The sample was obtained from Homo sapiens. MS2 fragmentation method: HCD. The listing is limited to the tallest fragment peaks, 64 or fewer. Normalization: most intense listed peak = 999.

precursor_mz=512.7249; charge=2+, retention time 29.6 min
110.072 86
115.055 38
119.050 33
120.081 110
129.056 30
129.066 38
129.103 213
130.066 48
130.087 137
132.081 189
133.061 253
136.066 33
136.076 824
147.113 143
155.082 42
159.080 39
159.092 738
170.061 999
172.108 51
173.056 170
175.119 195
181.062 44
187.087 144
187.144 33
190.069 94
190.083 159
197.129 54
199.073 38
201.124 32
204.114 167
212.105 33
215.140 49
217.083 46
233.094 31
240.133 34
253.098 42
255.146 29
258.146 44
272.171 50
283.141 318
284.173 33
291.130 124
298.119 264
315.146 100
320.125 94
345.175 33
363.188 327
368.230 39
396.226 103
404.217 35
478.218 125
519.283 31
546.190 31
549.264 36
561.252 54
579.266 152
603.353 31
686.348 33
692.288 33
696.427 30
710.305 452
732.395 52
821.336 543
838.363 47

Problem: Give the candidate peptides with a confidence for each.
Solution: WQMTDSEK
Certainty: high
Could also be: none in contention

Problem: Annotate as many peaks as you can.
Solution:
imm W: 159.09
y7-NH3: 821.34
y6: 710.31
y3: 363.19
b2-NH3: 298.12
y1-H2O: 129.10
y5: 579.27
y1: 147.11
y1-NH3: 130.09
y4: 478.22
b2: 315.15
y5-H2O: 561.25
y7: 838.36
y2-H2O: 258.15
y6-H2O: 692.29
y3-H2O: 345.18

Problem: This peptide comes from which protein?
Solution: F-box/LRR-repeat protein 14 (FBXL14, Q8N1E6), residues 391 to 398.

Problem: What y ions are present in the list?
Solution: y1, y3, y4, y5, y6 and y7.